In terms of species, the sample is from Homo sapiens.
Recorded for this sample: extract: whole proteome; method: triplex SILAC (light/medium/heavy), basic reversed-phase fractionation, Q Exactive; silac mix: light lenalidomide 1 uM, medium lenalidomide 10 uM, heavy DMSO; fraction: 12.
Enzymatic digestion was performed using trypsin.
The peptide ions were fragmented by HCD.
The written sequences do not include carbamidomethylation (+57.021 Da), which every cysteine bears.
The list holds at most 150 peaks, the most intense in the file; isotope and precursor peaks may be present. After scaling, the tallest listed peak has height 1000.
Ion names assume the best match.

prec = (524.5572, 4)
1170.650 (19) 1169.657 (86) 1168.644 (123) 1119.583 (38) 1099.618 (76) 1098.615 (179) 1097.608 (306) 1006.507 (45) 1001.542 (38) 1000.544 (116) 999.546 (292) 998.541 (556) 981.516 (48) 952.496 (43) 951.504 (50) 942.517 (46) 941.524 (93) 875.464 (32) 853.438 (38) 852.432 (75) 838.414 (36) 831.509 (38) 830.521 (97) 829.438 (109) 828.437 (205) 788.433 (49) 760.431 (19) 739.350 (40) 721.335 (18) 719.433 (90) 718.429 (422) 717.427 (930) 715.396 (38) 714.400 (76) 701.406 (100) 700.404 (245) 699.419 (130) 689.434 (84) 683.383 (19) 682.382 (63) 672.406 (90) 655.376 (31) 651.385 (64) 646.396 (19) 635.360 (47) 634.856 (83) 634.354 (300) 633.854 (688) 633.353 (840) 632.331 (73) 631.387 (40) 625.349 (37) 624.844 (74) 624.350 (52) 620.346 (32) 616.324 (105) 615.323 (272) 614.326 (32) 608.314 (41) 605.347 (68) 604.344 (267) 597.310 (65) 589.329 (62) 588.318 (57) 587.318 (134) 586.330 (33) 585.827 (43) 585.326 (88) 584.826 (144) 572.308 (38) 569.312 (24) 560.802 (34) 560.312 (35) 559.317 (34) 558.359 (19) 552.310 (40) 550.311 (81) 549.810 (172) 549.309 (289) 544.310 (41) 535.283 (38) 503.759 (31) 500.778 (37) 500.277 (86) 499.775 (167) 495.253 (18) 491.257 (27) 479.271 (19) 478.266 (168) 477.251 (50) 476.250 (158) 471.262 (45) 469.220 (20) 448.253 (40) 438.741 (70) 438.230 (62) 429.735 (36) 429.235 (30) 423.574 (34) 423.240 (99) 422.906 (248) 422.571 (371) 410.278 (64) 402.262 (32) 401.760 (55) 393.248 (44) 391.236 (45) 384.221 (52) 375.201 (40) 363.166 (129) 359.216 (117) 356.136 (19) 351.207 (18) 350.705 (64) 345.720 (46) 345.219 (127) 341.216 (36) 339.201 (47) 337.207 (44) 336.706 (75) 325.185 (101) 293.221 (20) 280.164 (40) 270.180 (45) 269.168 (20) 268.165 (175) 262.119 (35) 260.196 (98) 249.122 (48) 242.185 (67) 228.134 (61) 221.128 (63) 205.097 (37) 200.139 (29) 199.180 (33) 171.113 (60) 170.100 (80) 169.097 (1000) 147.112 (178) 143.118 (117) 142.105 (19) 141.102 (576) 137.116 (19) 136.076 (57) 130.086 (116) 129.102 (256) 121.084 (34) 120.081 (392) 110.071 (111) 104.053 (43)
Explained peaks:
m/z 147.112: y1
m/z 260.196: y2
m/z 391.236: y3
m/z 478.266: y4
m/z 615.323: y5
m/z 714.400: y6
m/z 828.437: y7
m/z 941.524: y8
m/z 471.262: y8²⁺
m/z 998.541: y9
m/z 499.775: y9²⁺
m/z 1097.608: y10
m/z 549.309: y10²⁺
m/z 1168.644: y11
m/z 584.826: y11²⁺
m/z 633.353: y12²⁺
m/z 422.571: y12³⁺
m/z 242.185: b2
m/z 604.344: b5
m/z 717.427: b6
m/z 359.216: b6²⁺
m/z 129.102: y1-H2O
m/z 130.086: y1-NH3
m/z 597.310: y5-H2O
m/z 981.516: y9-NH3
m/z 491.257: y9-NH3²⁺
m/z 624.350: y12-H2O²⁺
m/z 624.844: y12-NH3²⁺
m/z 587.318: b5-NH3
m/z 699.419: b6-H2O
m/z 700.404: b6-NH3
m/z 350.705: b6-NH3²⁺
m/z 689.434: a6
m/z 141.102: int(PA-CO)
m/z 143.118: int(AV-CO)
m/z 169.097: int(PA)
m/z 171.113: int(AV)
m/z 200.139: int(NL-CO)
m/z 221.128: int(TF-CO)
m/z 228.134: int(NL)
m/z 249.122: int(TF)
m/z 262.119: int(FN)
m/z 268.165: int(PAV)
m/z 270.180: int(VGL)
m/z 325.185: int(PAVG)
m/z 341.216: int(NLI)
m/z 356.136: int(HSM)
m/z 363.166: int(TFN)
m/z 375.201: int(FNL)
m/z 384.221: int(VGLN)
m/z 469.220: int(HSML)
m/z 476.250: int(TFNL)
m/z 552.310: int(PAVGLN)
m/z 104.053: imm. M
m/z 110.071: imm. H
m/z 120.081: imm. F
m/z 121.084: imm. F+i
m/z 142.105: int(PA-CO)+i
m/z 170.100: int(PA)+i
m/z 269.168: int(PAV)+i
m/z 351.207: b6-NH3²⁺+i
m/z 422.906: y12³⁺+i
m/z 423.240: y12³⁺+2i
m/z 423.574: y12³⁺+3i
m/z 477.251: int(TFNL)+i
m/z 479.271: y4+i
m/z 500.277: y9²⁺+i
m/z 500.778: y9²⁺+2i
m/z 549.810: y10²⁺+i
m/z 550.311: y10²⁺+2i
m/z 585.326: y11²⁺+i
m/z 585.827: y11²⁺+2i
m/z 586.330: y11²⁺+3i
m/z 588.318: b5-NH3+i
m/z 605.347: b5+i
m/z 616.324: y5+i
m/z 625.349: y12-NH3²⁺+i
m/z 633.854: y12²⁺+i
m/z 634.354: y12²⁺+2i
m/z 634.856: y12²⁺+3i
m/z 701.406: b6-NH3+i
m/z 715.396: y6+i
m/z 718.429: b6+i
m/z 719.433: b6+2i
m/z 829.438: y7+i
m/z 999.546: y9+i
m/z 1000.544: y9+2i
m/z 1001.542: y9+3i
m/z 1098.615: y10+i
m/z 1099.618: y10+2i
m/z 1169.657: y11+i
Proposed sequence: LKTFNLIPAVGLNVHSMLK
Est. probability: 99%
Modified residues: none
Elemental formula: C97H163N25O24S
Monoisotopic mass: 2094.2024 Da
Precursor mass error: -1.3 ppm
Share of listed intensity explained: 84%
Organism: Homo sapiens
Precursor neutral mass: 2094.200 Da
Order not shown by the fragments: L1-K2, T3-N5